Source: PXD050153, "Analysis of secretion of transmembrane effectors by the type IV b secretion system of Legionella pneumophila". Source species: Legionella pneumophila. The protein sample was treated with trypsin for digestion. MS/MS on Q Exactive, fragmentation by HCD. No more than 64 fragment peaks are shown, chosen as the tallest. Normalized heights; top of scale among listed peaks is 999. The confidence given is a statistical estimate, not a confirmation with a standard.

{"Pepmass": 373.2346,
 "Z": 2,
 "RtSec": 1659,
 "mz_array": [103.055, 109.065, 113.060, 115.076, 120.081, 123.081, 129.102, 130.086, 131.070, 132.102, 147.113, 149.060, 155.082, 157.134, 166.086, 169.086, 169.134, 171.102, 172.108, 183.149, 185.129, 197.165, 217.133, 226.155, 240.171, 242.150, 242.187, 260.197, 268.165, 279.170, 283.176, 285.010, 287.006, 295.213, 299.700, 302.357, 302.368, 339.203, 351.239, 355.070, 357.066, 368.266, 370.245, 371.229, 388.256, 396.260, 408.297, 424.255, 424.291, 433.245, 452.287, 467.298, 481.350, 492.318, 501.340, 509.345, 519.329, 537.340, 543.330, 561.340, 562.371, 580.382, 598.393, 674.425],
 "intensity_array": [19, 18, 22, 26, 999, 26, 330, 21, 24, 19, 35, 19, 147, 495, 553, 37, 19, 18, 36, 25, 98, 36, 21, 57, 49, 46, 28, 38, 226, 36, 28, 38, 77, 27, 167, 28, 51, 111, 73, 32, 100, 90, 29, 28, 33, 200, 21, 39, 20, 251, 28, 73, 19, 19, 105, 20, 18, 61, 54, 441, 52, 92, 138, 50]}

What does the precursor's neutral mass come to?
Take the m/z, subtract 1.00728, multiply what remains by 2, and you get 744.455 Da.

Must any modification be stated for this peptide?
No reportable modification.

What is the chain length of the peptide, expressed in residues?
7 amino acid residues.

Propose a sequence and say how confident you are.
ALKPGIF, high

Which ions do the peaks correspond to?
120.08 is imm(F), 155.08 is int. PG, 157.13 is a2, 166.09 is y1, 185.13 is b2, 226.16 is int. KP, 242.19 is int. LK, 268.17 is int. PGI, 279.17 is y2, 283.18 is int. KPG, 295.21 is b3-18, 396.26 is int. LKPG, 433.25 is y4, 467.30 is b5, 561.34 is y5, 562.37 is b6-18, 580.38 is b6, 674.43 is y6